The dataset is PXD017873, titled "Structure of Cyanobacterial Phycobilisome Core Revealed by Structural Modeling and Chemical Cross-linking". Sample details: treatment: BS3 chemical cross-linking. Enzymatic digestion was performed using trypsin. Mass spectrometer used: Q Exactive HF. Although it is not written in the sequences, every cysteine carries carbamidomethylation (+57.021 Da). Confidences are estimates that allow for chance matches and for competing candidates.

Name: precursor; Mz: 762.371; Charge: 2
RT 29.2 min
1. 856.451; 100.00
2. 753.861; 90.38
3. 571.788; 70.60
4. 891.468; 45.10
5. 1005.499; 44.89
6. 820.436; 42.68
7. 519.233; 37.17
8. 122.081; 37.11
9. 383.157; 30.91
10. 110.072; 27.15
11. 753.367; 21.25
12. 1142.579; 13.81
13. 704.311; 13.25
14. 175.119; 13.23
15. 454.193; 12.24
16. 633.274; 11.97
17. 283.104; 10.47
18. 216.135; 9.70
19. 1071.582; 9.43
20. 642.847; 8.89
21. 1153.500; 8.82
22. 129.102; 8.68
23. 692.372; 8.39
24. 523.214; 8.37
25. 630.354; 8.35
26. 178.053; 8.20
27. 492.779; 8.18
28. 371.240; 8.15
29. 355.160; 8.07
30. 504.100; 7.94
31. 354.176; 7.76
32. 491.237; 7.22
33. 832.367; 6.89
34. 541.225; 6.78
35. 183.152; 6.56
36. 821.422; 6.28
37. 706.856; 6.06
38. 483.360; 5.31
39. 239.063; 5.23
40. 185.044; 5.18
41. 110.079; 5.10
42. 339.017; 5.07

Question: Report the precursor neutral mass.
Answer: 1522.727 Da, calculated as (m/z − 1.00728) × 2.

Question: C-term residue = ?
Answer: Arginine, i.e. R.

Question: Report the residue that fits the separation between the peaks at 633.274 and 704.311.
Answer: The interval measures 71.037 and matches alanine (A), residue mass 71.037.

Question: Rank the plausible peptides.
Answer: (-17.03)-QNGVHNAGATGYPVR
Probability correct: 99%

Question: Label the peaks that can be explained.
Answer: 110.072 [immonium H] | 175.119 [y1] | 283.104 [b3] | 371.240 [y3] | 491.237 [a5] | 519.233 [b5] | 571.788 [y11^2+] | 633.274 [b6] | 692.372 [y6] | 704.311 [b7] | 706.856 [y14^2+] | 753.367 [p-H2O^2+] | 753.861 [p-NH3^2+] | 820.436 [y8] | 832.367 [b9] | 891.468 [y9] | 1142.579 [y11] | 1153.500 [b12]

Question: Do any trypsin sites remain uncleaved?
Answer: None were missed.

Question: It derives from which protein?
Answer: Probable cytosol aminopeptidase (pepA, P73971), residues 467 to 481.